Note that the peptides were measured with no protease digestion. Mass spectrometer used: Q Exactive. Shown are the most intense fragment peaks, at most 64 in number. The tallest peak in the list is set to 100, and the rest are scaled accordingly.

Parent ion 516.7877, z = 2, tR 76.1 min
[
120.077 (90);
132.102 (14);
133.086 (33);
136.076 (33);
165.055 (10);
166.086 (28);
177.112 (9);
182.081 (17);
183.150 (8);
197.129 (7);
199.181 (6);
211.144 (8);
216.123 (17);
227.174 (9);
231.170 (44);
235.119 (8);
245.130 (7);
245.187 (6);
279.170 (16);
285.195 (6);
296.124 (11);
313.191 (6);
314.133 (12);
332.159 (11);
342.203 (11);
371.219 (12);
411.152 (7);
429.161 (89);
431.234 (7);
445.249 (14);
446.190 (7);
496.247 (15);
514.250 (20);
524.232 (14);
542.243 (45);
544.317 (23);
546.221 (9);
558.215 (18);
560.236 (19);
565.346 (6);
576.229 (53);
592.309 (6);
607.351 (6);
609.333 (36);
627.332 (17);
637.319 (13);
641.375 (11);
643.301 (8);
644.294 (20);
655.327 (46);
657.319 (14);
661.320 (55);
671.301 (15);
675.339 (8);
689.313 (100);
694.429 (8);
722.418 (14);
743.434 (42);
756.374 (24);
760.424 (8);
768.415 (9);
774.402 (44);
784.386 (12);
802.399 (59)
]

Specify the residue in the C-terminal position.
Valine, symbol V.

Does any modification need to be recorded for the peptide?
No, none to report.

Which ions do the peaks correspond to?
231.170 is y2 +LV; 245.130 is b2 +FP; 332.159 is b3 +S; 576.229 is b5 +ED; 689.313 is b6 +I; 802.399 is b7 +L; 558.215 is b5-H2O; 671.301 is b6-H2O; 784.386 is b7-H2O; 661.320 is a6; 774.402 is a7; 296.124 is PSE-H2O internal; 314.133 is PSE internal; 342.203 is DIL internal; 429.161 is PSED internal; 542.243 is PSEDI internal; 655.327 is PSEDIL internal

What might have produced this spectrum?
FPSEDILLV [very strong]

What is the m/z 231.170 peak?
You are looking at y2 at m/z 231.170, which corresponds to the last 2 residues (LV), charge 1+.